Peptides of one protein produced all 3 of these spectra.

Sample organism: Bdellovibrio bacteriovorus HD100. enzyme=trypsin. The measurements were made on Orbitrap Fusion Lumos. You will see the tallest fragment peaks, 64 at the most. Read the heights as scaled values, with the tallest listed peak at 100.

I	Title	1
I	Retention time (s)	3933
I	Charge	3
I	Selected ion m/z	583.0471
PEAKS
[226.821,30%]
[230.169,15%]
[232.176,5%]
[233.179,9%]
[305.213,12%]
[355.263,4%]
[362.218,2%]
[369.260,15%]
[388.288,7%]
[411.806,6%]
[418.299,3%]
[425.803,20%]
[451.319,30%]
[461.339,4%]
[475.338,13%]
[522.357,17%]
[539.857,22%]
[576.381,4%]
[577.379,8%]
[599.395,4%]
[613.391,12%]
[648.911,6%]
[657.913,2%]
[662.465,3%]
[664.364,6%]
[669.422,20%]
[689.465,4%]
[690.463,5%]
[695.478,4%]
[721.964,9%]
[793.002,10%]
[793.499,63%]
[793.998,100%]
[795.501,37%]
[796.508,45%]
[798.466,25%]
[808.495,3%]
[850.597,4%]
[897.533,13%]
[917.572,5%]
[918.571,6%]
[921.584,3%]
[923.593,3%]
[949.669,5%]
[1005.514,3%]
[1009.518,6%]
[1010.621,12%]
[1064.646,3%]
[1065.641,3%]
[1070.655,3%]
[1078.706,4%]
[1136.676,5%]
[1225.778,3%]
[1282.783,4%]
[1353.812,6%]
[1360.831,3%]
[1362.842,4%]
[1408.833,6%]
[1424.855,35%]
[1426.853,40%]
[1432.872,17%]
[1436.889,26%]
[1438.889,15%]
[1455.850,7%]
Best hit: (+304.21)-K(+304.21)LVEFAK(+304.21)
Probability: 0.99
Also possible: none close
Interpreted peaks: 305.213 cleaved tag; 369.260 b1(2+); 425.803 b2(2+); 451.319 y1; 475.338 b3(2+); 522.357 y2; 539.857 b4(2+); 613.391 b5(2+); 648.911 b6(2+); 669.422 y3; 798.466 y4; 850.597 b2; 897.533 y5; 949.669 b3; 1010.621 y6; 1078.706 b4; 1225.778 b5

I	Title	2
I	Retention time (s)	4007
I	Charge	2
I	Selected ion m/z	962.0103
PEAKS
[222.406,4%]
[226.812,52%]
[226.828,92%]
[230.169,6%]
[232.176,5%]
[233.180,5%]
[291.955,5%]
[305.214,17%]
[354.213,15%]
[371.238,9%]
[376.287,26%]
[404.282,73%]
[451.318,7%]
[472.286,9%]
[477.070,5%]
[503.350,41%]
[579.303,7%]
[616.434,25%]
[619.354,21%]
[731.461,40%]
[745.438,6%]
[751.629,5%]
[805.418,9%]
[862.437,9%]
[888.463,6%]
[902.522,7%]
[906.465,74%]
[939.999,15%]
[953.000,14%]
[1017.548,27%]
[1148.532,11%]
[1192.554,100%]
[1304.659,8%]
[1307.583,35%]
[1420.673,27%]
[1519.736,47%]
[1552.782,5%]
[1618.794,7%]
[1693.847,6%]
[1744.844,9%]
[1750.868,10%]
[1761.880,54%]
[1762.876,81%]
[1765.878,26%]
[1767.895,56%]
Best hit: (+304.21)-VVIDGNDTGEFTPVR
Probability: 0.99
Also possible: none close
Interpreted peaks: 305.214 cleaved tag; 354.213 y3-17; 371.238 y3; 376.287 a1; 404.282 b1; 472.286 y4; 503.350 b2; 616.434 b3; 619.354 y5; 731.461 b4; 805.418 y7; 888.463 y8-18; 902.522 b6; 906.465 y8; 953.000 p-18(2+); 1017.548 b7; 1192.554 y11; 1304.659 b10; 1307.583 y12; 1420.673 y13; 1519.736 y14; 1552.782 b12

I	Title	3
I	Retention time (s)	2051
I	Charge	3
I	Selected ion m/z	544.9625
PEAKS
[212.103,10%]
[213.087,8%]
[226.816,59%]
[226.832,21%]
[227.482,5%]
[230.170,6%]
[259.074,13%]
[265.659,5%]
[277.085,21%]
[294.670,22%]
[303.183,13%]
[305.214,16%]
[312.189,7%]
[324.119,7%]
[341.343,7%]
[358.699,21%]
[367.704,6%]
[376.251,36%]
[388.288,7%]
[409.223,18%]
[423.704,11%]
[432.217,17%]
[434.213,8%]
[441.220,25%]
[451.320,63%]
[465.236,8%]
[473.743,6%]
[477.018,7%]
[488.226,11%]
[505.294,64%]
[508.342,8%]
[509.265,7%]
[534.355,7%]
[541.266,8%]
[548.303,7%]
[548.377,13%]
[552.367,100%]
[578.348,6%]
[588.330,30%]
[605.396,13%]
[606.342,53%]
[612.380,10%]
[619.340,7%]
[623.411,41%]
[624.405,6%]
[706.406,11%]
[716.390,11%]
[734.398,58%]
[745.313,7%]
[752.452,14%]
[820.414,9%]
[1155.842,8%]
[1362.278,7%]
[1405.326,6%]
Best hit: (+304.21)-AETQM(+15.99)EATK(+304.21)
Probability: 0.99
Also possible: none close
Interpreted peaks: 259.074 internal-M(+15.99)E-18; 277.085 internal-M(+15.99)E; 305.214 cleaved tag; 376.251 b1; 451.320 y1; 505.294 b2; 534.355 y2-18; 552.367 y2; 578.348 a3; 588.330 b3-18; 605.396 y3-18; 606.342 b3; 706.406 a4; 716.390 b4-18; 734.398 b4; 752.452 y4

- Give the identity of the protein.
  Pkn protein (pkn, Q6MIK7).

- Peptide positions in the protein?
  AETQMEATK (174-182), KLVEFAK (317-323), VVIDGNDTGEFTPVR (523-537).

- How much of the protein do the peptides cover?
  Together they cover 31 out of 653 residues (5%).